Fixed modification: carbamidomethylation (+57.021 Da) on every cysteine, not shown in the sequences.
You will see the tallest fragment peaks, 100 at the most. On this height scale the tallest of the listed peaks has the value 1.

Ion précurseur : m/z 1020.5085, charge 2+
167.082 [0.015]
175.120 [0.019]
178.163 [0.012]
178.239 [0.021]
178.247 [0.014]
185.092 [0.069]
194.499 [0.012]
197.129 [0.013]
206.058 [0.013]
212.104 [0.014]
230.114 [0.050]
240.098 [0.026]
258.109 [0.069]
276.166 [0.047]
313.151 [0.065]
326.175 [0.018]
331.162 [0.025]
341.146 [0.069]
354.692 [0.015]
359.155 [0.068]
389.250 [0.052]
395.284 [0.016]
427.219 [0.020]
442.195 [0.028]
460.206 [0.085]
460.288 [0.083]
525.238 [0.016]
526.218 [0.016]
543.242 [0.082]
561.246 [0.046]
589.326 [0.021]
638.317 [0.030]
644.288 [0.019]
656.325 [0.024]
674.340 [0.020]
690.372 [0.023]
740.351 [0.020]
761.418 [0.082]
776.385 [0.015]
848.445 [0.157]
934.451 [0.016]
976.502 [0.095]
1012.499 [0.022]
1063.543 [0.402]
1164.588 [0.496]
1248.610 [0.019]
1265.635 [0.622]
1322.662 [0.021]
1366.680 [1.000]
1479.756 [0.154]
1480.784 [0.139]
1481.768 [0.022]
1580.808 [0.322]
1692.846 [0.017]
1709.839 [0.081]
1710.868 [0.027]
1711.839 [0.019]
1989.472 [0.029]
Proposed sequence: TTQETLTTTSQSATEALTR - 99%
PTMs: none
Precursor mass error: +0.3 ppm
Backbone bonds with an ion: 16 of 18
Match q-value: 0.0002
Source protein: Transport and Golgi organization protein 1 isoform X1 (LOC113497733, A0A7E5VY16)
Organism: Trichoplusia ni
Ions assigned: 1366.680 y13 | 1265.635 y12 | 1164.588 y11 | 1063.543 y10 | 1580.808 y15 | 848.445 y8 | 1479.756 y14 | 976.502 y9 | 460.206 b4 | 460.288 y4 | 761.418 y7 | 543.242 b5-H2O | 1709.839 y16 | 341.146 int. TQE-H2O | 258.109 int. QE | 185.092 b2-H2O | 359.155 int. TQE | 313.151 b3-H2O | 389.250 y3 | 230.114 int. TQ | 276.166 y2 | 561.246 b5 | 442.195 b4-H2O | 240.098 int. QE-H2O | 331.162 b3 | 656.325 b6-H2O | 690.372 y6 | 589.326 y5 | 674.340 b6 | 1248.610 y12-NH3 | 175.120 y1 | 1692.846 y16-NH3 | 212.104 int. TQ-H2O

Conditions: The study's record names Spodoptera frugiperda and Trichoplusia ni. Sample conditions: strain: High Five; material: cells; extract: tryptic peptides, high pH reversed-phase prefractionated; method: MaxQuant Andromeda peak list, HCD FTMS. The peptides result from digestion with trypsin. Fragments with a clear isotope pattern were recalculated as singly charged ions.